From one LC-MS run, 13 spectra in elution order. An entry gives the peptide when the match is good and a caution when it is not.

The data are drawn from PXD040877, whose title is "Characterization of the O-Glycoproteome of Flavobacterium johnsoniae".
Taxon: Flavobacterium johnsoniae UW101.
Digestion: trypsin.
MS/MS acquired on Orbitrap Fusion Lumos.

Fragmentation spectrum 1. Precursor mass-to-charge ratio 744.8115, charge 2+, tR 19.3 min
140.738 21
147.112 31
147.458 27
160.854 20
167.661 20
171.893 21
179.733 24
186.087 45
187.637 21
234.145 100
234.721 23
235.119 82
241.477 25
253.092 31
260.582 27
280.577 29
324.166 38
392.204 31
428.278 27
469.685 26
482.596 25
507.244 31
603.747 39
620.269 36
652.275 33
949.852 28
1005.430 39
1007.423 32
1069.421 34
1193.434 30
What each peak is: none
Call: unidentified

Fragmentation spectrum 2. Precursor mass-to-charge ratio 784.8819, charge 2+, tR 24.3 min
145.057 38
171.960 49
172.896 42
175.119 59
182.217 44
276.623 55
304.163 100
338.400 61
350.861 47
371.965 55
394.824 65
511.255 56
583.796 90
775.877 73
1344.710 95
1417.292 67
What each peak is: none
Call: no reliable match

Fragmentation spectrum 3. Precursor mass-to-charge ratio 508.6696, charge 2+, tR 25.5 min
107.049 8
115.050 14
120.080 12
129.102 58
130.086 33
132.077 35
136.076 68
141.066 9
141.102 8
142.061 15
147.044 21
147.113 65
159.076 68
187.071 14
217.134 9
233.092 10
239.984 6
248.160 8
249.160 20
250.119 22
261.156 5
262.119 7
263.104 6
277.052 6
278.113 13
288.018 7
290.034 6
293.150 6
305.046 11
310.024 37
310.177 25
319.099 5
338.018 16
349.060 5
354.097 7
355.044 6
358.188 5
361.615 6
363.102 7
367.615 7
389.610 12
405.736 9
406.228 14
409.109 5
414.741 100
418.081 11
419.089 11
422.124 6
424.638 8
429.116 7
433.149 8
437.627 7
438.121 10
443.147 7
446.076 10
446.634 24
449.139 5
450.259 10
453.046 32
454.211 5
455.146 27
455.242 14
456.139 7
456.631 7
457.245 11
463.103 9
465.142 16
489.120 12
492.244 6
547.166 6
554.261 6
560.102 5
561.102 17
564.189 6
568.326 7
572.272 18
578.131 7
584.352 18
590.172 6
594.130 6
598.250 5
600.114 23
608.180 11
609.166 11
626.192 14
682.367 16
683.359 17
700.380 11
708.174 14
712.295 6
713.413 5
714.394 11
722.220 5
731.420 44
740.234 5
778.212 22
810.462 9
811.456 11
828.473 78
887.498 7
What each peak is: none
Call: unidentified

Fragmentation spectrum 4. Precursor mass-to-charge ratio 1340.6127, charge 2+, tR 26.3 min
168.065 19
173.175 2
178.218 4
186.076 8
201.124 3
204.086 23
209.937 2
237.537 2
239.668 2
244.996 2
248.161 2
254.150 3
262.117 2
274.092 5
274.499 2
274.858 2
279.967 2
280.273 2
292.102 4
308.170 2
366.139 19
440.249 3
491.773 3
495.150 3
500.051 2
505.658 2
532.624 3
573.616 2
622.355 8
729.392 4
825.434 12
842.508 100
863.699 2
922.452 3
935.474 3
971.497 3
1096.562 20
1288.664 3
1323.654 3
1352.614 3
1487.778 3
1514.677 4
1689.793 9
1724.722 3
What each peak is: none
Call: unidentified

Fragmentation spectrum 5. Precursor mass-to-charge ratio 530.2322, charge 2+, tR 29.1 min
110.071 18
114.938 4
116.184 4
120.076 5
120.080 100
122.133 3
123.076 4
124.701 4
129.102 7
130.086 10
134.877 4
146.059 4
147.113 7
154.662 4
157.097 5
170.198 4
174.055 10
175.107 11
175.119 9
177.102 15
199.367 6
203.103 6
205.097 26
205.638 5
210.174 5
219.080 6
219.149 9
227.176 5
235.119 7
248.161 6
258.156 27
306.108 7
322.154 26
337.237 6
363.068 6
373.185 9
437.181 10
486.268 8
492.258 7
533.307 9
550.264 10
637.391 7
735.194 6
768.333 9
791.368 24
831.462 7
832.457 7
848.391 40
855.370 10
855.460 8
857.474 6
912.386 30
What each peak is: none
Call: no peptide assigned

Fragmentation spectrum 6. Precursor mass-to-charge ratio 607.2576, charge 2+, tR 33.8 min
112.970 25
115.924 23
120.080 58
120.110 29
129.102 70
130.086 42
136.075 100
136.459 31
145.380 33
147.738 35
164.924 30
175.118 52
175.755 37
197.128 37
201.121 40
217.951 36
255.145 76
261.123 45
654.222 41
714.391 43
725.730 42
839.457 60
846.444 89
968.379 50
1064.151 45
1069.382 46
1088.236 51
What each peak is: none
Call: no reliable match

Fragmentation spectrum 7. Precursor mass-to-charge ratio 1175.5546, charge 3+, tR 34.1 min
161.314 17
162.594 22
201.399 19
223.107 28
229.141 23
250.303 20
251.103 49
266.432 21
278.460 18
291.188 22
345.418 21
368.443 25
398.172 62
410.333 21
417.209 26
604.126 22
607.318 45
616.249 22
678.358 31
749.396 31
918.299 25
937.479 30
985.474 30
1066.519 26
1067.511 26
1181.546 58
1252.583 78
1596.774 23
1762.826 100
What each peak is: none
Call: no confident match

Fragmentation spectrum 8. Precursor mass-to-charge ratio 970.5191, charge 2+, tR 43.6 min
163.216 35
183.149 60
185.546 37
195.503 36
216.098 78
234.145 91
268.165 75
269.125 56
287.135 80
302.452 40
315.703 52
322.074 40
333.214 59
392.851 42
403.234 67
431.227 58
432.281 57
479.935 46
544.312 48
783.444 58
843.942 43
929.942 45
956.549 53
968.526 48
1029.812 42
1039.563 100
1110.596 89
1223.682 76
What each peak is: none
Call: no confident match

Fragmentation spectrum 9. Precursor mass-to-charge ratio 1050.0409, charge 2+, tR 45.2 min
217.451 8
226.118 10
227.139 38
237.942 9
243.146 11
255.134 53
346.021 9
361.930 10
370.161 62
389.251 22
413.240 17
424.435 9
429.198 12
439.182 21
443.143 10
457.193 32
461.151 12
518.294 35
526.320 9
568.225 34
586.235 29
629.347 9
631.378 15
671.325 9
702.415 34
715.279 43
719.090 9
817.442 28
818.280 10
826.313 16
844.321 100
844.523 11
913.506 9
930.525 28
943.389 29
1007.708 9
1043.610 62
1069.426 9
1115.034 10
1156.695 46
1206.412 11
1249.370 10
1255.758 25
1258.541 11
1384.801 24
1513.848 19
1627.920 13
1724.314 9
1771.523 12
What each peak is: none
Call: unassigned

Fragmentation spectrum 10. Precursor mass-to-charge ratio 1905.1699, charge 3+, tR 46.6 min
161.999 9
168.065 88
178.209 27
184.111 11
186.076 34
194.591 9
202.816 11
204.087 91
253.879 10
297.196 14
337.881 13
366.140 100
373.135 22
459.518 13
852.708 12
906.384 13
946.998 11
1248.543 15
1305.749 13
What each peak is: none
Call: not identified

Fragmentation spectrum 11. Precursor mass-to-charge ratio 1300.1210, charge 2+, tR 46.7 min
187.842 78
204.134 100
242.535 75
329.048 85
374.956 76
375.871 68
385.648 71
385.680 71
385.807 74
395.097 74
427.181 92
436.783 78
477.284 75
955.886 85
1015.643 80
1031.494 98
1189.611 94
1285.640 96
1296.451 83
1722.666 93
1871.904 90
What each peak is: none
Call: unknown

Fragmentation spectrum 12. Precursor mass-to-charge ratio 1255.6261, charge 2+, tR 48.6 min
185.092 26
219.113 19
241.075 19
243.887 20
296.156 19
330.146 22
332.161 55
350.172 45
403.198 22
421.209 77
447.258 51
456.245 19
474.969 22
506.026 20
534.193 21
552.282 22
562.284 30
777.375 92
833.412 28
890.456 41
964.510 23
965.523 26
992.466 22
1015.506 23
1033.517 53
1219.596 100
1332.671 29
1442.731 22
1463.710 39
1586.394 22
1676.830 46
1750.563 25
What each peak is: none
Call: no confident match

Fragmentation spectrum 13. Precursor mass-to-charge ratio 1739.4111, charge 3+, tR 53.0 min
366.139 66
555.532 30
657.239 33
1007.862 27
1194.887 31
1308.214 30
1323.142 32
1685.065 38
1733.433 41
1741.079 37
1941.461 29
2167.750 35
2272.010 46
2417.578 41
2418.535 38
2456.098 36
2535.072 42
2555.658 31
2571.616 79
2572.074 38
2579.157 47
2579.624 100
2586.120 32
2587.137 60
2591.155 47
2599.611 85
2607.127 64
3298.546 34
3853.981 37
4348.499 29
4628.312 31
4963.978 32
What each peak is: none
Call: no reliable match